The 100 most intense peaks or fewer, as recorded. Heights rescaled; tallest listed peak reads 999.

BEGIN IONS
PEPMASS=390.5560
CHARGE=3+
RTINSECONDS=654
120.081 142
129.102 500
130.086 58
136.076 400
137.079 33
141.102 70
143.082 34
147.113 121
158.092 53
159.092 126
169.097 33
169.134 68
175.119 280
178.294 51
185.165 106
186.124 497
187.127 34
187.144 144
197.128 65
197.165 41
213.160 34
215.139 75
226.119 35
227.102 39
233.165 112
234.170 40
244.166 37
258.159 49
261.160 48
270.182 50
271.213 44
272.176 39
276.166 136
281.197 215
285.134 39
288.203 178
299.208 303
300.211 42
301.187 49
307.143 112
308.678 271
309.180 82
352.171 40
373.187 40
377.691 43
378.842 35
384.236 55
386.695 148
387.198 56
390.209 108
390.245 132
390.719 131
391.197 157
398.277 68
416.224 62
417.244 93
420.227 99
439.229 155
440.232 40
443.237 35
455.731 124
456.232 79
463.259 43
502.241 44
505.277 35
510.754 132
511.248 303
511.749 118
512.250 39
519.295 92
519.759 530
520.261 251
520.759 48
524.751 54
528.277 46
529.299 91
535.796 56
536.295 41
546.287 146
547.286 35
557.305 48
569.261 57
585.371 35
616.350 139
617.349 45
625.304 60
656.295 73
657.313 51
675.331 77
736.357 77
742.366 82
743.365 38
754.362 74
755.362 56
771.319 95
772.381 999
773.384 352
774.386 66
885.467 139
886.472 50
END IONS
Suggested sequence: VGKIPEEEIR
Estimated probability: 0.99
Next best: n/a
Modifications: none
Chemical formula: C51H88N14O17
Theoretical neutral mass: 1168.6452 Da
Matched intensity: 34%
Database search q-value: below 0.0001
From protein: Endophilin-A3 (Sh3gl3, Q62421)
Order not fixed by the main ion series: G2-K3
Ions assigned: a2 at 129.102, y1-NH3 at 158.092, y1 at 175.119, y2 at 288.203, GKI internal at 299.208, GKI internal 13C at 300.211, y6-H2O 2+ at 377.691, y6 2+ at 386.695, y6 2+ 13C at 387.198, b4 at 398.277, y3 at 417.244, y7 2+ at 443.237, y4-H2O at 528.277, y9 2+ at 535.796, y9 2+ 13C at 536.295, y4 at 546.287, y4 13C at 547.286, y5-H2O at 657.313, y5 at 675.331, y6 at 772.381, y6 13C at 773.384, y6 13C2 at 774.386, y7 at 885.467, y7 13C at 886.472

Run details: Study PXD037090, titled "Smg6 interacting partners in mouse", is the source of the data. Derived from Mus musculus. Conditions of this sample: material: chromatoid body from testis; genotype: Smg6 germ-cell conditional knockout (Ngn3-Cre); extract: DDX4 immunoprecipitation (chromatoid body isolation). The digesting enzyme was trypsin. Data were collected with HCD fragmentation on LTQ Orbitrap Elite.